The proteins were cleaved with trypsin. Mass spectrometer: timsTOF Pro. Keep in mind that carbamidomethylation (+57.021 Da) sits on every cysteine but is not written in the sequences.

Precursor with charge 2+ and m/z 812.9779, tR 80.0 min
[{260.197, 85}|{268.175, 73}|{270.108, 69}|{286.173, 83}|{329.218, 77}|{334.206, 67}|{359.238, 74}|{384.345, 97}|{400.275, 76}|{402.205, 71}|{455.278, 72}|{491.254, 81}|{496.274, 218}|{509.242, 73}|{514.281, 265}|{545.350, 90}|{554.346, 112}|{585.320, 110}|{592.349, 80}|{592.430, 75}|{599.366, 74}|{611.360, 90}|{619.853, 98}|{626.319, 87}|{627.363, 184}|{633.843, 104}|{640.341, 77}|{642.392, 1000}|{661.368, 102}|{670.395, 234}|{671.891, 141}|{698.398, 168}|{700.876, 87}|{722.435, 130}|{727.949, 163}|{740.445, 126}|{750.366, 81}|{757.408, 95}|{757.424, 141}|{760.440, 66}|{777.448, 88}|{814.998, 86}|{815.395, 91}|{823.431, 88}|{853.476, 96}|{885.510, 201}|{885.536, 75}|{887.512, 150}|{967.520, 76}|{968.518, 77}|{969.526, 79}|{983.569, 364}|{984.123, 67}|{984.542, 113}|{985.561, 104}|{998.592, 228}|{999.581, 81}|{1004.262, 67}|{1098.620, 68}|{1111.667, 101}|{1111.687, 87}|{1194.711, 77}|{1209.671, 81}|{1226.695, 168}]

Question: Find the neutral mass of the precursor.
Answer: Mass (neutral) 1623.941 Da, computed as (m/z − 1.00728) × 2.

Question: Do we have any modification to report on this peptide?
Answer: Nope.

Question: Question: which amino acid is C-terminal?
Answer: Lysine (K)

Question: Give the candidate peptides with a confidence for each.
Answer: ATILDIIKDPWVLK
Estimated probability: 99%
Could also be: n/a

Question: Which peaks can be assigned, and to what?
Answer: {"642.392": "y5", "983.569": "b9", "514.281": "b5", "670.395": "y11^2+", "998.592": "y8", "496.274": "b5-H2O", "885.510": "y7", "627.363": "b6", "1226.695": "y10", "757.424": "y6", "722.435": "b7-H2O", "740.445": "b7", "633.843": "b11^2+", "777.448": "y13^2+", "1111.687": "y9", "260.197": "y2", "286.173": "b3", "1209.671": "y10-NH3", "599.366": "a6"}

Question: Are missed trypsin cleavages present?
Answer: Yes; the enzyme missed 1, after K8.

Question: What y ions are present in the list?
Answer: y2, y5, y6, y7, y8, y9, y10, y11 and y13.